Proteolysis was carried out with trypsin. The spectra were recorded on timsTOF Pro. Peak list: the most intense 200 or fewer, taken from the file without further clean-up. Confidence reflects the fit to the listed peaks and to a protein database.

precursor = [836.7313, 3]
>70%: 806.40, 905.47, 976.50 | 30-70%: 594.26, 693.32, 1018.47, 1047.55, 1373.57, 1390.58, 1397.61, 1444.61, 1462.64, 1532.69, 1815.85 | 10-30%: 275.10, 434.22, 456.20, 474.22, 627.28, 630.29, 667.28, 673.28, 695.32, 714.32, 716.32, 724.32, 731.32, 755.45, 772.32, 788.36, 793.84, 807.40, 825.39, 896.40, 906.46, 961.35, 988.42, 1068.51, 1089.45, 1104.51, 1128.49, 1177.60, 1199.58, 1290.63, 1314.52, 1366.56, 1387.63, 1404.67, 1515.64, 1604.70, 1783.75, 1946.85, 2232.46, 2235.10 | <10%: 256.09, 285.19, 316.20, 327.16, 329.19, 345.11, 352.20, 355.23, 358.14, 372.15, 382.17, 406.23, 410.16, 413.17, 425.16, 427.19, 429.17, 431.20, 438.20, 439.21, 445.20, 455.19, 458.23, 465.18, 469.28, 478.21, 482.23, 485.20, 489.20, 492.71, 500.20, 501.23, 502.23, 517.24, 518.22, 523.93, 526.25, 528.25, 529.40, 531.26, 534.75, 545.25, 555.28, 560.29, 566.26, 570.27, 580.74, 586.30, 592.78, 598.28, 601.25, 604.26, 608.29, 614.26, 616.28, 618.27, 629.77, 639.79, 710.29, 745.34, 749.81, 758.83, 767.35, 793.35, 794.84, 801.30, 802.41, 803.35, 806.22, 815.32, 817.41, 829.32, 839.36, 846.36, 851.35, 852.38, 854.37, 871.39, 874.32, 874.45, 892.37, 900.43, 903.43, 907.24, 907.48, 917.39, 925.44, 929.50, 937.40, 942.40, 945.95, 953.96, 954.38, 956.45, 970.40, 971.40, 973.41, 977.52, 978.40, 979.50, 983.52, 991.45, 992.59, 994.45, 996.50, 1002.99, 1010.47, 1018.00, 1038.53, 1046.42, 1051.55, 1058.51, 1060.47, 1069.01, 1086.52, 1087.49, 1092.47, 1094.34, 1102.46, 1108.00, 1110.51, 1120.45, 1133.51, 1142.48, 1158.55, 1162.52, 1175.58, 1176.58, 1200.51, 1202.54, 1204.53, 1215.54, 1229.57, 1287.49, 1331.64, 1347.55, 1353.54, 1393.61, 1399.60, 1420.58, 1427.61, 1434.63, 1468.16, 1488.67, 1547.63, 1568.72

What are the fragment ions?
434.22 -> y4; 594.26 -> y5; 693.32 -> y6; 806.40 -> y7; 905.47 -> y8; 976.50 -> y9; 1047.55 -> y10; 1290.63 -> y13; 1404.67 -> y14; 953.96 -> y19^2; 1018.00 -> y21^2; 1068.51 -> y22^2; 2235.10 -> y23; 474.22 -> b5; 545.25 -> b6; 716.32 -> b8; 803.35 -> b9; 991.45 -> b11; 1104.51 -> b12; 1390.58 -> b15; 1532.69 -> b17; 1815.85 -> b20; 1387.63 -> y14-NH3; 256.09 -> b3-H2O; 456.20 -> b5-H2O; 973.41 -> b11-H2O; 1086.52 -> b12-H2O; 1087.49 -> b12-NH3; 1373.57 -> b15-NH3; 1444.61 -> b16-NH3; 1515.64 -> b17-NH3; 355.23 -> int(AAVI); 807.40 -> y7 iso1; 1069.01 -> y22^2 iso1

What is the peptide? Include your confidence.
DGTVTAGNSSTINDGAAAVIVC(+57.02)SAEK, almost certain, 99%

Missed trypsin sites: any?
Missed sites: 0.